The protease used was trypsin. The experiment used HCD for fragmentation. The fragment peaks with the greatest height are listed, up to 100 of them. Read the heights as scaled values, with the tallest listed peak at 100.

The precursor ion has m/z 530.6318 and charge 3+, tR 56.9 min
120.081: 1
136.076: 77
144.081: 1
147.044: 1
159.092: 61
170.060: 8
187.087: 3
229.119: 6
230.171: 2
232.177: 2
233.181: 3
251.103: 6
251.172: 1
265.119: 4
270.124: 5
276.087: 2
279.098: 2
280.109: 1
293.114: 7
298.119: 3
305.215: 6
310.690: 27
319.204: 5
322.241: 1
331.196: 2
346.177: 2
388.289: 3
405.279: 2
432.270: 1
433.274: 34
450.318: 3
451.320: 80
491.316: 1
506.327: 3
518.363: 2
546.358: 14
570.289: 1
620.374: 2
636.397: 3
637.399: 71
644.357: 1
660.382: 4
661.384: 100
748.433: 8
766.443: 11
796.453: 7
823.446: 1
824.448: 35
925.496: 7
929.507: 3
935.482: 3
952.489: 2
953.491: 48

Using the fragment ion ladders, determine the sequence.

For precursor m/z 530.6318 and charge 3+: neutral mass 1588.874 Da.

y series, C-terminal residue first, counted from water plus a proton (19.018):
y1 451.320: +432.302 = K(+304.21)
y2 637.399: +186.079 = W
y3 766.443: +129.044 = E
y4 929.507: +163.064 = Y
What remains between the final y ion and the whole peptide (MH+)? 660.37 = an unread stretch

b ions: N-terminus first, starting mass one proton (1.007):
b1 433.274: +432.267 = Q with the terminal +304.21
b2 546.358: +113.084 = L/I
b3 661.384: +115.026 = D
b4 824.448: +163.064 = Y
b5 953.491: +129.043 = E
MH+ minus water minus the last b ion: 618.38 = a gap, perhaps K(+304.21) + W

The peptide assignment is (tmtpro)-QLDYEWK(tmtpro), for which the calculated mass is 1588.875 Da. The steps do not tell L from I, so the letters chosen there are not shown by the ladders.

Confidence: 99%
Assigned peaks:
imm Y 136.076
imm W 159.092
int LD 229.119
int DY-CO 251.103
int YE-CO 265.119
int DY 279.098
int YE 293.114
whole tag 305.215
y2-NH3^2+ 310.690
y2^2+ 319.204
a1 405.279
b1 433.274
y1 451.320
a2 518.363
b2 546.358
y2-NH3 620.374
y2 637.399
b3-NH3 644.357
b3 661.384
y3-H2O 748.433
y3 766.443
a4 796.453
b4 824.448
a5 925.496
y4 929.507
b5-H2O 935.482
b5 953.491